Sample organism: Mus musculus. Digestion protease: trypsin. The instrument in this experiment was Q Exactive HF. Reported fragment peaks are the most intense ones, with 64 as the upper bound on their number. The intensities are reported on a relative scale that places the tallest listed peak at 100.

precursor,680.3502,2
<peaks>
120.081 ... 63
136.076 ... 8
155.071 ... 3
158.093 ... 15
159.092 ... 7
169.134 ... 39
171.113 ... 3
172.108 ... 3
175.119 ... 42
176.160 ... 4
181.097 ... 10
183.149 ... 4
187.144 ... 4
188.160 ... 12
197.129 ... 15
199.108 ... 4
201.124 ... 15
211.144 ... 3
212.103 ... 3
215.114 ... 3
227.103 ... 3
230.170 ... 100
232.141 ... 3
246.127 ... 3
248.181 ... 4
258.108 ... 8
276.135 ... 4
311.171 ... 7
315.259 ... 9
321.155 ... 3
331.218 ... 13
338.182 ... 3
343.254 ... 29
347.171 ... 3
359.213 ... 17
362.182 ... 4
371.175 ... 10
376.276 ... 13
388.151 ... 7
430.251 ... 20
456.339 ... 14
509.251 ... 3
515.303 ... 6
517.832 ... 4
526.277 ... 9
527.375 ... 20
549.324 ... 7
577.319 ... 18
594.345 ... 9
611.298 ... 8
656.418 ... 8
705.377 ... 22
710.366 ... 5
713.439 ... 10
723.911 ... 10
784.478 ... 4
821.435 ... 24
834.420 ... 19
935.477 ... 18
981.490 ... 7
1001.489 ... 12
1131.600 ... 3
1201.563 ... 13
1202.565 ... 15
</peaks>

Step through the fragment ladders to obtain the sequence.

Neutral mass 1358.686 Da (precursor m/z 680.3502, 2+).

With water plus a proton (19.018) as the starting point, the y ladder from the C-terminus reads:
y1 175.119: +156.101 = R
y2 232.141: +57.022 = G
y4 526.277: +294.136 = maybe F + F
y? 1001.489: +475.212 = residues left unassigned
Step from the last y ion to MH+: 358.20 = E with the terminal +229.16

b ladder as read from the N-terminus, with a proton (1.007) as the base:
b1 359.213: +358.206 = E with the terminal +229.16
b2 430.251: +71.038 = A
b3 577.319: +147.068 = F
b4 705.377: +128.058 = Q
b5 834.420: +129.043 = E
b6 981.490: +147.070 = F
From the final b ion to the whole peptide (MH+ minus water): 360.19 = residues left unassigned

b 981.490 plus y 232.141 differs from the neutral mass plus two protons by 147.07 = F

The spectrum matches [+229.1629]-EAFQEFFGR, whose calculated mass is 1358.682 Da.

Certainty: 0.99
Assignments: 175.12 [y1] | 232.14 [y2] | 526.28 [y4] | 1001.49 [y8] | 359.21 [b1] | 430.25 [b2] | 577.32 [b3] | 705.38 [b4] | 834.42 [b5] | 981.49 [b6] | 158.09 [y1-17] | 215.11 [y2-17] | 362.18 [y3-17] | 509.25 [y4-17] | 331.22 [a1] | 549.32 [a3] | 347.17 [AFQ internal] | 120.08 [imm F] | 230.17 [intact tag]